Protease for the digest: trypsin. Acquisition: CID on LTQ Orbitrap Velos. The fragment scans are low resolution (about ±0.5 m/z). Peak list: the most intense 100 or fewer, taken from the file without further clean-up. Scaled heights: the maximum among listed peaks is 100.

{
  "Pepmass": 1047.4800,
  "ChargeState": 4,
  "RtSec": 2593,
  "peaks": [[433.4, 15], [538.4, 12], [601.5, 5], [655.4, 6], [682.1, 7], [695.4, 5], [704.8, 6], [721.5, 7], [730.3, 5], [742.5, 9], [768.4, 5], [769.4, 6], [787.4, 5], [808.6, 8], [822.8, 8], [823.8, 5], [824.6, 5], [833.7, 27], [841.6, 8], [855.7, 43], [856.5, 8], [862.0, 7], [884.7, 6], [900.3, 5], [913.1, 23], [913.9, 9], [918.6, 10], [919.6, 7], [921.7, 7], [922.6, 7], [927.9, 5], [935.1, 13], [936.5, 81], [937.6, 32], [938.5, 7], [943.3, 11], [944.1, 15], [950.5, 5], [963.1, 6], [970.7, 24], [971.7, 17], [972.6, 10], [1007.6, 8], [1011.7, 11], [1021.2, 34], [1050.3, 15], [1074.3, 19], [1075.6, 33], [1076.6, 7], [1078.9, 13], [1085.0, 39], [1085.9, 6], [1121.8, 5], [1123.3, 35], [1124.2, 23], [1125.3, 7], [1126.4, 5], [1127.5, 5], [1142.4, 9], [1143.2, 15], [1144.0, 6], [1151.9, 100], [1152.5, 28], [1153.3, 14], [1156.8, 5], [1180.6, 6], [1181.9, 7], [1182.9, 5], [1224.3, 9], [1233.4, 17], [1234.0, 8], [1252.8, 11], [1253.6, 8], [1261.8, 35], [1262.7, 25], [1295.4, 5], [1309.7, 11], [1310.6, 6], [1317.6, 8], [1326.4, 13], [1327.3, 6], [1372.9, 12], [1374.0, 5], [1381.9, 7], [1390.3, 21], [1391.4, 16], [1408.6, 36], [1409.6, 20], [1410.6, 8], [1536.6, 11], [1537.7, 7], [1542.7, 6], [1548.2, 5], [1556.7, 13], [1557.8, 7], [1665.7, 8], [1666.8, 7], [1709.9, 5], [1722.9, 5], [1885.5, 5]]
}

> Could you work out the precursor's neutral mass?
Multiplying (m/z − 1.00728) by 4 gives a neutral mass of 4185.891 Da.

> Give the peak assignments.
y3 = 655.4, y4 = 742.5, y7 = 1075.6, y7^2 = 538.4, y13 = 1709.9, y13^2 = 855.7, y14^2 = 913.1, y15^2 = 970.7, y16^2 = 1021.2, y18^2 = 1123.3, y19^2 = 1151.9, y21^2 = 1261.8, y22^2 = 1326.4, y23^2 = 1390.3, y27^3 = 1085.0, b1 = 433.4, b5 = 721.5, b6 = 808.6, b7 = 936.5, b9 = 1180.6, b10 = 1309.7, b11 = 1408.6, b12 = 1536.6, b13 = 1665.7, b13^2 = 833.7, b14 = 1722.9, b18^2 = 1074.3, b27^2 = 1556.7, y20-H2O^2 = 1224.3, b7-H2O = 918.6, a9 = 1152.5, y5 or y21^3 = 841.6, y20^2 or y32^3 = 1233.4, b7 iso1 = 937.6, y7 iso1 = 1076.6, b10 iso1 = 1310.6, b11 iso1 = 1409.6, b12 iso1 = 1537.7, b13 iso1 = 1666.8

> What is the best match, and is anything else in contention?
[iTRAQ8plex]-QGSGSSQPM[Oxidation]EVQEGYGFGTDDPYSSAEPHVSGM[Oxidation]K[iTRAQ8plex]
Estimated confidence: 99%

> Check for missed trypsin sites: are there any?
None present.